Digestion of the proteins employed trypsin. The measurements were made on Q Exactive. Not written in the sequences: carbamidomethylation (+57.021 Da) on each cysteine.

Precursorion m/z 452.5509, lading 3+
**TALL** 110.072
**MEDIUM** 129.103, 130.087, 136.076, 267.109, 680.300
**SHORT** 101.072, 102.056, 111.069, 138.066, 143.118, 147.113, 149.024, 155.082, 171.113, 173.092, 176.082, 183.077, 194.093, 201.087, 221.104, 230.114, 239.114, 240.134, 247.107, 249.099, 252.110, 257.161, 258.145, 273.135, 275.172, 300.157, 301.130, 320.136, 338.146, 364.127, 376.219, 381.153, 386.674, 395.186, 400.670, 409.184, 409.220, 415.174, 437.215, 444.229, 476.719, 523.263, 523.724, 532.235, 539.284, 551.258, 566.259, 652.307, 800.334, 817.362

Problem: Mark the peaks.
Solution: 101.07: imm. Q | 102.06: imm. E | 110.07: imm. H | 129.10: y1-H2O | 130.09: y1-NH3 | 136.08: imm. Y | 143.12: AV-CO internal | 147.11: y1 | 171.11: AV internal | 173.09: EA-CO internal | 183.08: EA-H2O internal | 201.09: EA internal | 230.11: TQ internal | 239.11: a2 | 249.10: b2-H2O | 252.11: NH internal | 257.16: y2-H2O | 258.15: y2-NH3 | 267.11: b2 | 273.14: HY-CO internal | 275.17: y2 | 300.16: EAV internal | 301.13: HY internal | 320.14: b3-H2O | 338.15: b3 | 376.22: y3 | 381.15: ENH internal | 400.67: b7-NH3²⁺ | 409.18: b7²⁺ | 409.22: a4 | 415.17: NHY internal | 437.22: b4 | 532.24: b9-H2O²⁺ | 539.28: y4 | 566.26: b5 | 652.31: a6 | 680.30: b6 | 800.33: b7-NH3 | 817.36: b7

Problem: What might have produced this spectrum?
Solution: HEAVENHYTQK
Confidence: almost certain, 99%

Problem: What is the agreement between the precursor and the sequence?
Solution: The calculated m/z is 452.5495, so the error is +3.2 ppm.